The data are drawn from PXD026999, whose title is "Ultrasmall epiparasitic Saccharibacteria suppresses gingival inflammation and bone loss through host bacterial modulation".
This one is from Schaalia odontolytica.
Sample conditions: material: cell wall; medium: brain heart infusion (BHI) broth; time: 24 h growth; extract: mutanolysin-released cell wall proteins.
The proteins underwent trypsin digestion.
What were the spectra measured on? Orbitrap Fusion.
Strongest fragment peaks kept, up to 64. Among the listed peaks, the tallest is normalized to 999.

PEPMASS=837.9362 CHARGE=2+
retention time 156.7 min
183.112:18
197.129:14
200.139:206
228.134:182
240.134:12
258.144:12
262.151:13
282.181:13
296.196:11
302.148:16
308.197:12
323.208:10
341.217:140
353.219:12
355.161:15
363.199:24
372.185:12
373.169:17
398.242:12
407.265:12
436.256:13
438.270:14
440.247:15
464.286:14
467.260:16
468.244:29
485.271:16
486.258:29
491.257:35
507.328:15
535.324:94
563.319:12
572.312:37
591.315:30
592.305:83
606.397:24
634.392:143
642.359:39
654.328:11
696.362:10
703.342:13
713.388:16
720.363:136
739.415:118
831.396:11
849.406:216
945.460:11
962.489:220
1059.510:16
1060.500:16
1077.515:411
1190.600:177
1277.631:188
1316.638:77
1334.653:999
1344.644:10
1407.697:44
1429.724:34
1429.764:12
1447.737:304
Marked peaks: 262.15 is y2, 363.20 is y3, 491.26 is y4, 592.31 is y5, 720.36 is y6, 849.41 is y7, 962.49 is y8, 1077.52 is y9, 1190.60 is y10, 1277.63 is y11, 1334.65 is y12, 1447.74 is y13, 228.13 is b2, 341.22 is b3, 398.24 is b4, 485.27 is b5, 713.39 is b7, 703.34 is y6-NH3, 831.40 is y7-H2O, 945.46 is y8-NH3, 1059.51 is y9-H2O, 1316.64 is y12-H2O, 1429.72 is y13-H2O, 323.21 is b3-H2O, 467.26 is b5-H2O, 468.24 is b5-NH3, 696.36 is b7-NH3, 200.14 is a2, 240.13 is int(IGS-H2O), 258.14 is int(IGS), 373.17 is int(GSLD)
Peptide call: NLIGSLDLEQTQTSR - firm, 99%
PTMs: none
Formula: C69H119N21O27
Theoretical neutral mass: 1673.8584 Da
Precursor mass error: -0.3 ppm
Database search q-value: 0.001